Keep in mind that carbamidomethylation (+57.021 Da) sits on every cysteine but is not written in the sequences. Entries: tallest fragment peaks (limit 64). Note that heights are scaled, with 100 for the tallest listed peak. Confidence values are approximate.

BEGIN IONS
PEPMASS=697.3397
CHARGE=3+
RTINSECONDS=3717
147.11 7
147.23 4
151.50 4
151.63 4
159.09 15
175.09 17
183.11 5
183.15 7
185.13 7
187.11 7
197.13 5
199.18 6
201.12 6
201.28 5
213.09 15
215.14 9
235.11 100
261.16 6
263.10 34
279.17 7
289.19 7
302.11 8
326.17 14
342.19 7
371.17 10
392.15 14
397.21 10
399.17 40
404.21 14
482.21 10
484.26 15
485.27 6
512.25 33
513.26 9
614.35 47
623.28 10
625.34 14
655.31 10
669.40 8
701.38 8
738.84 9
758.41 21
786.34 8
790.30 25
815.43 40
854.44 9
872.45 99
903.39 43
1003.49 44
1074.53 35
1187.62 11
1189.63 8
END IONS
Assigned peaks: 147.11 -> y1 +K, 289.19 -> y3 +AA, 404.21 -> y4 +D, 614.35 -> y6 +PI, 701.38 -> y7 +S, 758.41 -> y8 +G, 815.43 -> y9 +G, 872.45 -> y10 +G, 1003.49 -> y11 +M, 1074.53 -> y12 +A, 1187.62 -> y13 +I, 263.10 -> b2 +DF, 392.15 -> b3 +E, 790.30 -> b6 +PDW, 903.39 -> b7 +I, 201.12 -> y2-NH3, 342.19 -> y7-H2O++, 854.44 -> y10-H2O, 235.11 -> a2, 185.13 -> IA internal, 213.09 -> PD internal, 302.11 -> DW internal, 326.17 -> PID internal, 397.21 -> PIDA internal, 399.17 -> PDW internal, 512.25 -> PDWI internal, 625.34 -> PDWII internal, 159.09 -> W immonium
Sequence: DFEPDWIIAMGGGSPIDAAK (confidence 99%)
Calculated monoisotopic mass: 2088.9826 Da; Matched intensity: 79%; Bond coverage: 14 of 19; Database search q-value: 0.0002; Protein: NADPH-dependent butanol dehydrogenase (adh, B0ME48); Protein's organism: Anaerostipes caccae; Order taken from the database: D1-F2, P4-W6, P15-I16

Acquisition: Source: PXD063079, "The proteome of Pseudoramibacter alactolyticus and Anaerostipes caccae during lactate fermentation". Species in the dataset: Anaerostipes caccae and Pseudoramibacter alactolyticus. The sample: material: cells; time: mid-exponential phase. Cleavage enzyme: trypsin. The measurements used Q Exactive as the mass spectrometer and HCD for fragmentation.